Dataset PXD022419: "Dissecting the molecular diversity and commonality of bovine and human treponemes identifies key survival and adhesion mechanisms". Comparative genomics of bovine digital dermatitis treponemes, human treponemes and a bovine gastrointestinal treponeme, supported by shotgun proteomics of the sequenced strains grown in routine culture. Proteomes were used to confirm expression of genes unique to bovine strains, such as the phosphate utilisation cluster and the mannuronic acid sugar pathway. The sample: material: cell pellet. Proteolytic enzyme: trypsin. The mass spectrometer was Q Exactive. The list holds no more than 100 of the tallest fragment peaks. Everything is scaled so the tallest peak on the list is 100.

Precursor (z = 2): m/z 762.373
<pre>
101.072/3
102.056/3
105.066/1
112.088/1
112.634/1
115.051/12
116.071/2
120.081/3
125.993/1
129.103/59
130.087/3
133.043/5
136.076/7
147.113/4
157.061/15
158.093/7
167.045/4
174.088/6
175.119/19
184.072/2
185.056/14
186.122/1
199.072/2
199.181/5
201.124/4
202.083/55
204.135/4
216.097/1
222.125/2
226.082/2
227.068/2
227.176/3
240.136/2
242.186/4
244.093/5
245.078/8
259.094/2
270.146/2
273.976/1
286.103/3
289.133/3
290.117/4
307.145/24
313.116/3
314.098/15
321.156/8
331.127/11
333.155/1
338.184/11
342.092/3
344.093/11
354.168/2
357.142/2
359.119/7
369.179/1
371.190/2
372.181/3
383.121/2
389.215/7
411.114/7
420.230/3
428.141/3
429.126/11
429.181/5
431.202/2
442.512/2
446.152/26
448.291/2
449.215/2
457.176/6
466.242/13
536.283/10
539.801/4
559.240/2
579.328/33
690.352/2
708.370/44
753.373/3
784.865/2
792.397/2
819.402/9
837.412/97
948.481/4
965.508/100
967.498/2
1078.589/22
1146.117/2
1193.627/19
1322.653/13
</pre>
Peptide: SNEDLKEEIQYR
Estimated confidence: near certain, 99%
PTMs: none; Chemical formula: C64H102N18O25; Matched intensity: 71%; Bonds covered: 10 of 11; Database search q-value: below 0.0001; Protein: Uncharacterized protein (FUT82_10420, A0A0B7GTD6); Location: 92-103; Order not fixed by the main ion series: S1-N2
Annotated peaks: {"101.072": "imm Q", "102.056": "imm E", "112.088": "imm R-17", "136.076": "imm Y", "158.093": "y1-17", "174.088": "a2", "175.119": "y1", "184.072": "b2-18", "185.056": "b2-17", "202.083": "b2", "216.097": "internal-NE-28", "226.082": "internal-NE-18", "227.068": "internal-ED-18", "242.186": "internal-LK", "244.093": "internal-NE", "245.078": "internal-ED", "259.094": "internal-EE", "313.116": "b3-18", "314.098": "b3-17", "321.156": "y2-17", "331.127": "b3", "338.184": "y2", "359.119": "internal-NED", "428.141": "b4-18", "429.126": "b4-17", "446.152": "b4", "449.215": "y3-17", "466.242": "y3", "539.801": "y8^2", "559.240": "b5", "579.328": "y4", "690.352": "y5-18", "708.370": "y5", "753.373": "parent-18^2", "819.402": "y6-18", "837.412": "y6", "948.481": "y7-17", "965.508": "y7", "1078.589": "y8", "1193.627": "y9", "1322.653": "y10"}